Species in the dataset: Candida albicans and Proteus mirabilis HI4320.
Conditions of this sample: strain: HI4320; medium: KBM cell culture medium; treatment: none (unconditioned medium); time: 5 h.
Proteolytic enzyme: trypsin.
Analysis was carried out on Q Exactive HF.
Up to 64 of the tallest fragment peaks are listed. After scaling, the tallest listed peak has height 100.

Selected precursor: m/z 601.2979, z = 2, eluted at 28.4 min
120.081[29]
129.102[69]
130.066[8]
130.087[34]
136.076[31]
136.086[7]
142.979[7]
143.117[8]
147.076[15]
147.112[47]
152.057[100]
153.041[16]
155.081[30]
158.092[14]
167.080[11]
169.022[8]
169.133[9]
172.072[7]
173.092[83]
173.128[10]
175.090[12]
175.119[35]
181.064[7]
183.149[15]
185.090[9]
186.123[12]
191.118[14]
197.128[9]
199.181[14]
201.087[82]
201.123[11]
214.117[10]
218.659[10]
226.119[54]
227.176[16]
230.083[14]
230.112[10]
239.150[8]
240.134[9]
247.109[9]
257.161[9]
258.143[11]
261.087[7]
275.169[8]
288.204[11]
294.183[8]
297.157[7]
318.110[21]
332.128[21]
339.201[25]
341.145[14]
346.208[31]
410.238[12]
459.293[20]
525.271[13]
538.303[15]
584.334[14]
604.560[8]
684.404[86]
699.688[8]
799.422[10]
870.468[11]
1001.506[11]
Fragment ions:
| m/z | ion |
|---|---|
| 147.11 | y1 |
| 275.17 | y2 |
| 346.21 | y3 |
| 459.29 | y4 |
| 294.18 | y5 2+ |
| 684.40 | y6 |
| 799.42 | y7 |
| 870.47 | y8 |
| 1001.51 | y9 |
| 201.09 | b2 |
| 332.13 | b3 |
| 129.10 | y1-H2O |
| 130.09 | y1-NH3 |
| 257.16 | y2-H2O |
| 258.14 | y2-NH3 |
| 173.09 | a2 |
| 318.11 | internal-MAD |
| 339.20 | internal-PQI |
| 341.15 | internal-DPQ |
| 410.24 | internal-PQIA |
Call: AEMADPQIAQK (very high)
Modified residues: none | Calculated mass: 1200.5809 Da | Mass error: +0.3 ppm | Intensity explained: 48% | Protein match: Cys-tRNA(Pro)/Cys-tRNA(Cys) deacylase (PMI2176, B4F1P4) | Location: 84-94 | Neutral mass: 1200.581 Da | Stretches of unproven order: A1-E2